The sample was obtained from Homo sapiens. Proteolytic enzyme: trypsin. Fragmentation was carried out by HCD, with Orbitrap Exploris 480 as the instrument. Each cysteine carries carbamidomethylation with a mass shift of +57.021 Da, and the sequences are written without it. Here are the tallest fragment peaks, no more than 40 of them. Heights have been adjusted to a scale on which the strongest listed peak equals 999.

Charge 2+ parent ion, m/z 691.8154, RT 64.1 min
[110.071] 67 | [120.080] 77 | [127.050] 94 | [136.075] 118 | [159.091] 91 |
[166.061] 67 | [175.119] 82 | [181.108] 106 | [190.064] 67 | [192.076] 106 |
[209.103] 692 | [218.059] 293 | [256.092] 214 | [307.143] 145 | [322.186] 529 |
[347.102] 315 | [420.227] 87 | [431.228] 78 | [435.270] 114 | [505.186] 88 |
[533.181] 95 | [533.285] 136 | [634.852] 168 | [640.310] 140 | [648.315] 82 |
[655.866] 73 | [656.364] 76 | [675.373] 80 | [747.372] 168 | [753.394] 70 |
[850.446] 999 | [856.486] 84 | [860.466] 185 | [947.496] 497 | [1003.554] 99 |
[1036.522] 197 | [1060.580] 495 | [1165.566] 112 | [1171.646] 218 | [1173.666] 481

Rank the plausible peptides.
GCEWPLGYICK
Probability: 0.99

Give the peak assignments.
136.075 (imm Y); 159.091 (imm W); 190.064 (a2); 218.059 (b2); 307.143 (y2); 347.102 (b3); 420.227 (y3); 431.228 (internal PLGY); 505.186 (a4); 533.181 (b4); 640.310 (y5); 753.394 (y6); 850.446 (y7); 1036.522 (y8); 1165.566 (y9)
Probable second peptide in the scan: AHLLSLVDVMQR, charge 2, m/z 691.39; its peaks: 175.119 (y1); 209.103 (b2); 322.186 (b3); 435.270 (b4); 533.285 (y4); 648.315 (y5); 860.466 (y7); 947.496 (y8); 1060.580 (y9); 1173.666 (y10)